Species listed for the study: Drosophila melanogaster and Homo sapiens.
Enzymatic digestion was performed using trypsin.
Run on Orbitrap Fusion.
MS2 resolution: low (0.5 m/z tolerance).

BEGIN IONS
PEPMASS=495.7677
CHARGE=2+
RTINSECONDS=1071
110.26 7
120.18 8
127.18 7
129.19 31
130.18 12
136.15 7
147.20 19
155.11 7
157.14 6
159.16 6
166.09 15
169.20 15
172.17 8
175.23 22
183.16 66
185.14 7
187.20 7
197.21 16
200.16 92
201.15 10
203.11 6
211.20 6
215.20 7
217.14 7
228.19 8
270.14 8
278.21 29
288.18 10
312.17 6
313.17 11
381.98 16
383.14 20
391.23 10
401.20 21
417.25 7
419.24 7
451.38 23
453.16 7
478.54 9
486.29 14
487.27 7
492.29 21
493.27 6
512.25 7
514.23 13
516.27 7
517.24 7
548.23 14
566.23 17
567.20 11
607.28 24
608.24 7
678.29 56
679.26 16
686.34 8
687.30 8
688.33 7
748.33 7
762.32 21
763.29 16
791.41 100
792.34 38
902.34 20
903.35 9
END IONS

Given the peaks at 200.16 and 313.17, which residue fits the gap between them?
Measured gap 113.01 versus residue mass 113.08: a match to leucine or isoleucine (L/I).

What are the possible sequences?
1) AQLADTIMK (99%)

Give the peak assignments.
791.41,y7
200.16,b2
183.16,b2-17
678.29,y6
792.34,y7 M+1
129.19,y1-18
278.21,y2
607.28,y5
492.29,y4
147.20,y1
679.26,y6 M+1
313.17,b3
391.23,y3
172.17,a2
608.24,y5 M+1
493.27,y4 M+1

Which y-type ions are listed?
y1, y2, y3, y4, y5, y6 and y7.

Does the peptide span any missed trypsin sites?
No site was missed.

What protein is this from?
Histone deacetylase complex subunit SAP30 homolog (Sap30, Q9VXB3, Drosophila melanogaster), residues 127 to 135.